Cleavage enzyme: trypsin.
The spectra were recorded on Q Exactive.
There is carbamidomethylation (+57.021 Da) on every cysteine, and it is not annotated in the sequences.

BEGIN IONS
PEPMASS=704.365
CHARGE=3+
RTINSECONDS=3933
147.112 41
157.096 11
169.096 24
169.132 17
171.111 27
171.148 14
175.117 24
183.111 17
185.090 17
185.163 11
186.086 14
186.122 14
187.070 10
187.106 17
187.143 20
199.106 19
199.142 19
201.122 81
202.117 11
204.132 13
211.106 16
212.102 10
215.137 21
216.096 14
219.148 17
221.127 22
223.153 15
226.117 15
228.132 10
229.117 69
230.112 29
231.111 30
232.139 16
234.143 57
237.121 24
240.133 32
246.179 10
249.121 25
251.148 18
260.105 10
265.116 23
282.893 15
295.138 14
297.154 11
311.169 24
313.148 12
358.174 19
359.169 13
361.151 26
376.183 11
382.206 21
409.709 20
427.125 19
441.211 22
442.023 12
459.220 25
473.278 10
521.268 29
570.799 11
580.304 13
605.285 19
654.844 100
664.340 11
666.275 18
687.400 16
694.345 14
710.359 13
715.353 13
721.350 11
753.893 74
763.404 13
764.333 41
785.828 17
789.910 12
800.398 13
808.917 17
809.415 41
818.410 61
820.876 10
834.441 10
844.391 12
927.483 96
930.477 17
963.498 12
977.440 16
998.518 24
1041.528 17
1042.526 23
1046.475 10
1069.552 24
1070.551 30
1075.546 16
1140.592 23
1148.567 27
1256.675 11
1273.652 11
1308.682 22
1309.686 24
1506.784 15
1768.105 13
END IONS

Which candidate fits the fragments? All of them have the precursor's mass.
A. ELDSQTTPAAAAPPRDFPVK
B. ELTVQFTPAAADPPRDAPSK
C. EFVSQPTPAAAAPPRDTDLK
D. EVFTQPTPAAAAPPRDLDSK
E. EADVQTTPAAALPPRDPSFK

Choice D, EVFTQPTPAAAAPPRDLDSK. Matched b and y ions stand at 4 for A, 2 for B, 3 for C, 14 for D and 2 for E.

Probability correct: 0.99
Assignments:
147.11  y1
201.12  a2
211.11  b2-H2O
229.12  b2
234.14  y2
240.13  int. PAA
311.17  int. PAAA
358.17  b3-H2O
376.18  b3
382.21  int. PAAAA
459.22  b4-H2O
570.80  y11 2+
605.29  b5
654.84  y13 2+
694.35  int. PPRDLD
753.89  y15 2+
808.92  y16-H2O 2+
809.42  y16-NH3 2+
927.48  y8
998.52  y9
1069.55  y10
1070.55  y10 iso1
1140.59  y11
1308.68  y13
1309.69  y13 iso1
1506.78  y15